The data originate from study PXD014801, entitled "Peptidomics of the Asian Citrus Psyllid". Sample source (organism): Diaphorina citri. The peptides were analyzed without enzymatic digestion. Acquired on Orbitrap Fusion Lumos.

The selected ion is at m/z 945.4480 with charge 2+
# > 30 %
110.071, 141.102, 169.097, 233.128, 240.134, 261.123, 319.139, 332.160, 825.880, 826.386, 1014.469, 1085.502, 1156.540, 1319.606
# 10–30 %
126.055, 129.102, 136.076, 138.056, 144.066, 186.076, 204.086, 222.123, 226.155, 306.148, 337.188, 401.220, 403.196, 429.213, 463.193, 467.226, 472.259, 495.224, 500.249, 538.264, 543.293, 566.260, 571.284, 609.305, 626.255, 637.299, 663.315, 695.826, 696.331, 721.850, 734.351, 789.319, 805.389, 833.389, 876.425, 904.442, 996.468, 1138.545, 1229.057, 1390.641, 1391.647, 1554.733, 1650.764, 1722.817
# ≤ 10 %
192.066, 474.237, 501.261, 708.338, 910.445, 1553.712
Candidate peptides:
#1 APAPYAYAAPKYYGSHY: 0.99
Formula: C92H120N20O24 | Calculated mass: 1888.8784 Da | Error: +1.6 ppm | Matched intensity: 80% | Bond coverage: 12 of 16 | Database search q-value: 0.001 | Measured neutral mass: 1888.881 Da | Order taken from the database: A1-P2, P10-K11, G14-S15, H16-Y17
Assignments: 110.07 imm. H, 136.08 imm. Y, 141.10 a_2+, 169.10 b_2+, 222.12 b_3-H2O+, 226.16 int(PK), 233.13 int(PY-CO), 240.13 b_3+, 261.12 int(PY), 319.14 y_2+, 332.16 int(APY), 337.19 b_4+, 403.20 int(APYA), 429.21 int(PAPY), 463.19 y_4+, 495.22 int(PYAY), 500.25 b_5+, 543.29 a_6+, 566.26 int(PYAYA), 571.28 b_6+, 609.31 int(PKYYG), 626.26 y_5+, 637.30 int(PYAYAA), 663.32 int(PAPYAY), 695.83 y_12++, 696.33 int(PKYYGS), 734.35 b_7+, 789.32 y_6+, 805.39 b_8+, 825.88 y_14++, 826.39 y_14++ 13C, 876.43 b_9+, 1014.47 y_8+, 1085.50 y_9+, 1156.54 y_10+, 1319.61 y_11+, 1390.64 y_12+, 1391.65 y_12+ 13C, 1553.71 y_13+, 1554.73 b_15-NH3+, 1650.76 y_14+